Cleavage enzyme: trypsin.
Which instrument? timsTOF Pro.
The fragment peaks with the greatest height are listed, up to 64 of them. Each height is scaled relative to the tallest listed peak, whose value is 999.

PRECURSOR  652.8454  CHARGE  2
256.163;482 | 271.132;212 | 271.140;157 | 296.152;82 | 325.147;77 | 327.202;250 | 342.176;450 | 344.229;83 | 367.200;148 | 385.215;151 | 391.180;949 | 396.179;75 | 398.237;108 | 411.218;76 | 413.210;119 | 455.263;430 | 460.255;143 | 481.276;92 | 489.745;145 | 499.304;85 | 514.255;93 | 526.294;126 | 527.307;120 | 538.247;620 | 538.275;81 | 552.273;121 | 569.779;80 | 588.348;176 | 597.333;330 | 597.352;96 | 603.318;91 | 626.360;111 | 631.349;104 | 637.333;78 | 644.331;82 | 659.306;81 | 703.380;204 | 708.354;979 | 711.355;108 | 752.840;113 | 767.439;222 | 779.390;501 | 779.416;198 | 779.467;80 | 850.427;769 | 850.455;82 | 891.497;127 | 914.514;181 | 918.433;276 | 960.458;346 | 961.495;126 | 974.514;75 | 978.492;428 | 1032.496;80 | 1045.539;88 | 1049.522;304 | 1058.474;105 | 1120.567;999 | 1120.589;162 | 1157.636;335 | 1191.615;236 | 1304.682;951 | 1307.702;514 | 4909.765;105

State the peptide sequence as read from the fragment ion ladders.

Precursor m/z 652.8454, charge 2+, neutral mass 1303.676 Da.

y ladder (C-terminus first), start = water + proton (19.018):
y? 391.180: +372.162 = a gap consistent with W + W
y? 538.247: +147.067 = F
y? 708.354: +170.107 = possibly A + V, or G + L/I (order not shown)
y? 779.390: +71.036 = A
y? 850.427: +71.037 = A
y? 978.492: +128.065 = Q
y? 1049.522: +71.030 = A
y? 1120.567: +71.045 = A
y? 1191.615: +71.048 = A
Interval from the last y ion to the full peptide (MH+): 113.07 = L/I

From a start of one proton (1.007), the b ions read from the N-terminal end:
b? 256.163: +255.156 = possibly R + V (order not shown)
b? 327.202: +71.039 = A
b? 455.263: +128.061 = Q
b? 526.294: +71.031 = A
b? 597.333: +71.039 = A
b? 767.439: +170.106 = possibly A + V, or G + L/I (order not shown)
b? 914.514: +147.075 = F
b? 1157.636: +243.122 = possibly D + K, or R + S (order not shown)
From the last b ion to the whole peptide (MH+ - H2O): 129.04 = E

Result: LAAAQAA[gap 170.106]F[gap 243.122]E, incomplete where a mass is shown. I and L are not distinguished.

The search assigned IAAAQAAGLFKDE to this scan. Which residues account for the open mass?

GL accounts for the 170.106 gap (calc. 170.106).
KD accounts for the 243.122 gap (calc. 243.122).
Calculated mass 1303.677 Da; observed 1303.676 Da.

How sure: 0.99
Peak labels: 256.16 [b3], 271.14 [AAQ internal], 327.20 [b4], 342.18 [AAAQ internal], 391.18 [y3], 455.26 [b5], 489.75 [y9++], 526.29 [b6], 538.25 [y4], 552.27 [y11-NH3++], 597.33 [b7], 637.33 [b8-NH3], 644.33 [precursor-NH3++], 708.35 [y6], 767.44 [b9], 779.39 [y7], 850.43 [y8], 914.51 [b10], 978.49 [y9], 1032.50 [y10-NH3], 1049.52 [y10], 1120.57 [y11], 1157.64 [b12], 1191.62 [y12], 1304.68 [precursor]